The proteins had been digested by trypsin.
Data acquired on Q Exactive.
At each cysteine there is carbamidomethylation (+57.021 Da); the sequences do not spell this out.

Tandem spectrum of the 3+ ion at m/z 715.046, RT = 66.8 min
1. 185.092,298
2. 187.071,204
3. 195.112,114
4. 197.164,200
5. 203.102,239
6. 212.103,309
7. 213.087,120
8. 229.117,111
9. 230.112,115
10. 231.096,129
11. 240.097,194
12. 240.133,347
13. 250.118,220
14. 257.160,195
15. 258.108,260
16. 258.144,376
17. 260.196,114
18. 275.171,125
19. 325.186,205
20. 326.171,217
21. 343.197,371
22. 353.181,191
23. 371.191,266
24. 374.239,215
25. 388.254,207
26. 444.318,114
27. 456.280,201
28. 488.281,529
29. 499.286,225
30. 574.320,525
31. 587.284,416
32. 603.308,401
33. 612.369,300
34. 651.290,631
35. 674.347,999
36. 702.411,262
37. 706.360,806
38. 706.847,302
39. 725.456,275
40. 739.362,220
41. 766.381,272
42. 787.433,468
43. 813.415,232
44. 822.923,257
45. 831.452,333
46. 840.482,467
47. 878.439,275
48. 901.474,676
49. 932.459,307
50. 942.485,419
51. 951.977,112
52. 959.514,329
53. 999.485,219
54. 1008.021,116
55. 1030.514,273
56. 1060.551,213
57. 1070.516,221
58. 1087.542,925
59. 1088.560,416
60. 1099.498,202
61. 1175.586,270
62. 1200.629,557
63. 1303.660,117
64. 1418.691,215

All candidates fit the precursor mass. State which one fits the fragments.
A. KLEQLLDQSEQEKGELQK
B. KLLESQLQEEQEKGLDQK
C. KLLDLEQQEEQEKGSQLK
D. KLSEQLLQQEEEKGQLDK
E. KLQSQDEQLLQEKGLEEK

Selected: A, KLEQLLDQSEQEKGELQK.

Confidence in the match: 0.99
Explained peaks:
m/z 257.160: y2-H2O
m/z 258.144: y2-NH3
m/z 275.171: y2
m/z 343.197: y6-NH3^2
m/z 353.181: internal LEQ-H2O
m/z 371.191: internal LEQ
m/z 388.254: y3
m/z 499.286: b4
m/z 574.320: y5
m/z 612.369: b5
m/z 702.411: y6
m/z 725.456: b6
m/z 766.381: y13^2
m/z 822.923: y14^2
m/z 831.452: y7
m/z 840.482: b7
m/z 878.439: b15^2
m/z 942.485: y8-NH3
m/z 959.514: y8
m/z 1008.021: y17^2
m/z 1088.560: y9
m/z 1175.586: y10
m/z 1303.660: y11
m/z 1418.691: y12